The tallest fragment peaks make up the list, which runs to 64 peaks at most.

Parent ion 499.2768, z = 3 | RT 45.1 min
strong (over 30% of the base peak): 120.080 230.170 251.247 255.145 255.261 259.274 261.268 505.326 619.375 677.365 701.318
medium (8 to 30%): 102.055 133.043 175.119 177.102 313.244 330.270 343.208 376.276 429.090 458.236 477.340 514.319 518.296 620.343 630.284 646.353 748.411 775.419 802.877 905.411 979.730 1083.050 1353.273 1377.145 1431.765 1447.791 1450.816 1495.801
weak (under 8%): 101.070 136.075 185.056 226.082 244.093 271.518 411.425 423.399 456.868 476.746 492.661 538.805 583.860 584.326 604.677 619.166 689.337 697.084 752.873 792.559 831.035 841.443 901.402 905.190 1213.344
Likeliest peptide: K(tmt)FNEAGDEK(tmt)
Confidence: 0.85
Lower-ranked matches: (tmt)-KFNEAGDEK(tmt) (prob. 0.05)
Mods: a TMT 6/10/11-plex tag on K1 and a TMT 6/10/11-plex tag on K9
Theoretical neutral mass: 1494.8084 Da
Backbone bonds with an ion: 5 of 8
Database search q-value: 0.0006
Protein: ATP synthase subunit alpha (MGAL_10B056553, A0A8B6CRC1)
Measured neutral mass: 1494.809 Da
Residues whose order the peaks leave open: K1-N3, D7-E8
Peaks accounted for under the best match: cleaved tag = 230.17, immonium F = 120.08, y4 = 677.37, b3 = 619.38, y1 = 376.28, a1 = 330.27, b4 = 748.41, immonium E = 102.06, y3 = 620.34, a2 = 477.34, int(AGD) = 244.09

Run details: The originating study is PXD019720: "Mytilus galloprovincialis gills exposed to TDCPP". Organism of origin: Mytilus galloprovincialis. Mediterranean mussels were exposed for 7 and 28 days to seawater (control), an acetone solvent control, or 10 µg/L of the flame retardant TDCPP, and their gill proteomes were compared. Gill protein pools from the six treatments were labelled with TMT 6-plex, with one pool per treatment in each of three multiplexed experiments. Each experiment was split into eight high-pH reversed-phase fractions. Sample conditions: run type: fraction series; material: gills; mixed conditions: control, solvent control (acetone) and TDCPP 10 µg/L at 7 and 28 days; extract: high pH reversed-phase peptide fraction; fraction: fraction 2. Digestion protease: trypsin. Data acquired on LTQ Orbitrap Elite.